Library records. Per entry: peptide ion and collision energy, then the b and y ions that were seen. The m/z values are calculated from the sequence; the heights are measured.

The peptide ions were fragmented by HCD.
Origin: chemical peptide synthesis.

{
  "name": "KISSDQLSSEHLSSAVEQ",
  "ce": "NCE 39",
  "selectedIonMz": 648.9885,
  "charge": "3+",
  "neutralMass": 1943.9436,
  "peakList": [[147.076,100,"y1"],[242.186,9,"b2"],[276.119,5,"y2"],[329.218,3,"b3"],[531.277,7,"b5"],[606.796,36,"b11(2+)"],[659.336,5,"b6"],[663.338,12,"b12(2+)"],[706.854,9,"b13(2+)"],[733.373,3,"y7"],[750.370,5,"b14(2+)"],[772.420,8,"b7"],[785.889,2,"b15(2+)"],[859.452,3,"b8"],[946.484,3,"b9"],[1075.527,20,"b10"],[1212.585,3,"b11"]]
}

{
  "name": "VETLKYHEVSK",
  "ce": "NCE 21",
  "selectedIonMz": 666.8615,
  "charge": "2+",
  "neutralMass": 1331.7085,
  "peakList": [[147.113,10,"y1"],[229.118,23,"b2"],[234.145,38,"y2"],[330.166,21,"b3"],[333.213,18,"y3"],[443.250,13,"b4"],[462.256,13,"y4"],[500.759,4,"b8(2+)"],[502.282,4,"y8(2+)"],[550.293,7,"b9(2+)"],[552.806,100,"y9(2+)"],[571.345,9,"b5"],[593.809,19,"b10(2+)"],[599.315,20,"y5"],[617.327,20,"y10(2+)"],[734.408,14,"b6"],[762.378,44,"y6"],[871.467,8,"b7"],[890.473,28,"y7"],[1000.510,12,"b8"],[1003.557,13,"y8"],[1099.578,27,"b9"],[1104.605,15,"y9"],[1186.610,7,"b10"]]
}

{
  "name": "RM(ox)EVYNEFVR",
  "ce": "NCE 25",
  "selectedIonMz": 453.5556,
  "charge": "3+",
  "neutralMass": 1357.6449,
  "peakList": [[175.119,24,"y1"],[217.097,7,"b3(2+)"],[266.631,5,"b4(2+)"],[274.187,24,"y2"],[304.144,7,"b2"],[332.674,3,"y5(2+)"],[348.163,2,"b5(2+)"],[405.184,3,"b6(2+)"],[421.256,46,"y3"],[433.186,47,"b3"],[469.705,6,"b7(2+)"],[532.255,100,"b4"],[550.298,45,"y4"],[664.341,58,"y5"],[695.318,32,"b5"],[809.361,15,"b6"],[827.405,16,"y6"],[938.404,5,"b7"]]
}

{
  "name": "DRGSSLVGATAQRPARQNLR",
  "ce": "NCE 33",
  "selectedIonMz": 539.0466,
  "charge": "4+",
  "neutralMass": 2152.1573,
  "peakList": [[480.271,25,"y13(3+)"],[503.221,25,"b5"],[616.305,100,"b6"],[628.017,50,"y18(3+)"],[719.903,75,"y13(2+)"]]
}

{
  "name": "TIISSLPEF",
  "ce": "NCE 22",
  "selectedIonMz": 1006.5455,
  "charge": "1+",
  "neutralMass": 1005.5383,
  "peakList": [[215.139,4,"b2"],[328.223,7,"b3"],[392.182,100,"y3"],[415.255,8,"b4"],[502.287,32,"b5"],[505.266,15,"y4"],[592.298,6,"y5"],[615.371,78,"b6"],[679.330,8,"y6"],[712.424,3,"b7"],[792.414,10,"y7"],[841.467,6,"b8"]]
}

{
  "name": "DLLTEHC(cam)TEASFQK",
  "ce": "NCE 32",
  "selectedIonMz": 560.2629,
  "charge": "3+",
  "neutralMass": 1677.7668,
  "peakList": [[147.113,26,"y1"],[229.118,60,"b2"],[275.171,8,"y2"],[342.202,7,"b3"],[422.240,6,"y3"],[509.272,16,"y4"],[554.248,73,"y9(2+)"],[580.309,8,"y5"],[618.769,8,"y10(2+)"],[669.293,61,"y11(2+)"],[709.352,16,"y6"],[725.835,100,"y12(2+)"],[810.399,25,"y7"],[970.430,42,"y8"],[1107.489,8,"y9"]]
}

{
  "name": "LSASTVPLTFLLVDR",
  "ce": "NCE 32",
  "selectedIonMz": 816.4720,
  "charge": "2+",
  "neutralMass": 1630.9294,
  "peakList": [[175.119,9,"y1"],[201.123,4,"b2"],[272.160,1,"b3"],[290.146,2,"y2"],[359.193,2,"b4"],[389.214,2,"y3"],[460.240,2,"b5"],[502.298,4,"y4"],[537.321,4,"y9(2+)"],[559.309,1,"b6"],[615.382,1,"y5"],[762.451,3,"y6"],[863.499,5,"y7"],[976.583,3,"y8"],[1073.635,100,"y9"],[1172.704,14,"y10"],[1273.751,8,"y11"],[1360.783,6,"y12"],[1431.821,2,"y13"]]
}

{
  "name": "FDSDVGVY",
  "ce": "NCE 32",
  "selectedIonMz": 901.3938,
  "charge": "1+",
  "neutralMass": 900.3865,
  "peakList": [[182.081,19,"y1"],[263.103,85,"b2"],[281.150,6,"y2"],[350.135,32,"b3"],[465.162,100,"b4"],[564.230,9,"b5"],[621.251,24,"b6"],[720.320,7,"b7"]]
}

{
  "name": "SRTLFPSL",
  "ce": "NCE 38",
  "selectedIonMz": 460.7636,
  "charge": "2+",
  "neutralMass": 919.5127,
  "peakList": [[132.102,27,"y1"],[219.134,16,"y2"],[244.140,10,"b2"],[316.187,21,"y3"],[345.188,14,"b3"],[458.272,48,"b4"],[605.341,100,"b5"],[789.425,6,"b7"]]
}

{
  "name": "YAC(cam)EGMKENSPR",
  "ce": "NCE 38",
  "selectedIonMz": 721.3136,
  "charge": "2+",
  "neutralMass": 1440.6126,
  "peakList": [[175.119,11,"y1"],[235.108,20,"b2"],[272.172,19,"y2"],[359.204,11,"y3"],[365.696,4,"y6(2+)"],[395.138,21,"b3"],[431.216,4,"y7(2+)"],[459.727,11,"y8(2+)"],[473.247,31,"y4"],[524.248,7,"y9(2+)"],[602.289,47,"y5"],[604.263,39,"y10(2+)"],[639.782,31,"y11(2+)"],[730.384,53,"y6"],[861.425,26,"y7"],[918.446,100,"y8"],[1047.489,55,"y9"],[1207.519,37,"y10"],[1278.557,10,"y11"]]
}

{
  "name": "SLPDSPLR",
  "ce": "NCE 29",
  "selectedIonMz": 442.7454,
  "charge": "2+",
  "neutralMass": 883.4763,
  "peakList": [[175.119,18,"y1"],[201.123,13,"b2"],[342.687,100,"y6(2+)"],[385.256,7,"y3"],[472.288,49,"y4"],[587.315,34,"y5"],[684.367,65,"y6"]]
}